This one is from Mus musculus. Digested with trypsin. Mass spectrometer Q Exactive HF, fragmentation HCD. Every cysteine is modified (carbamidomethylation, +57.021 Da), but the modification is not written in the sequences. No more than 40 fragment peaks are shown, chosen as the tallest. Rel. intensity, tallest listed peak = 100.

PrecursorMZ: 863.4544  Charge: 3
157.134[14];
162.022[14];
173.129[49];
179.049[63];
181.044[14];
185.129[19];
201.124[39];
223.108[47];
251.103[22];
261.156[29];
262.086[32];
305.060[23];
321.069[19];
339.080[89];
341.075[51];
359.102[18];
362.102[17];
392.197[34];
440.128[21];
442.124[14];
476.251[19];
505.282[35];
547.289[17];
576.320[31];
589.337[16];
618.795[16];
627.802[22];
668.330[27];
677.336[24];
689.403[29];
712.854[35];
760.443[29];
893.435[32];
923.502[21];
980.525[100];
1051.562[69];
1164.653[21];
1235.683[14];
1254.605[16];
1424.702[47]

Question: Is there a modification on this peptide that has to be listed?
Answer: No, none.

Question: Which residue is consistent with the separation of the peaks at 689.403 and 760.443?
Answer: Gap: 71.040 | Match: alanine (A) | Residue mass: 71.037

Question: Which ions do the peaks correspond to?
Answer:
- y9, 980.525
- y10, 1051.562
- TV-CO internal, 173.129
- a2, 223.108
- b12, 1424.702
- TV internal, 201.124
- b12 2+, 712.854
- y4, 505.282
- y3, 392.197
- b7, 893.435
- y5, 576.320
- y2, 261.156
- y7, 760.443
- y6, 689.403
- b11-H2O 2+, 668.330
- b11 2+, 677.336
- b2, 251.103
- b10 2+, 627.802
- y11, 1164.653
- y8, 923.502
- AI internal, 185.129
- b10-H2O 2+, 618.795
- b10, 1254.605
- y12, 1235.683
- AI-CO internal, 157.134

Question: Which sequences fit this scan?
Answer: SYMNLQRPYTVAIAGYALALMNK
How sure: very high

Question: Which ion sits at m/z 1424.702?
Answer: The peak at m/z 1424.702 belongs to b12, i.e. the first 12 residues (SYMNLQRPYTVA), charge 1+.

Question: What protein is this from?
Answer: Complement C3 (C3, P01027), residues 1179 to 1201.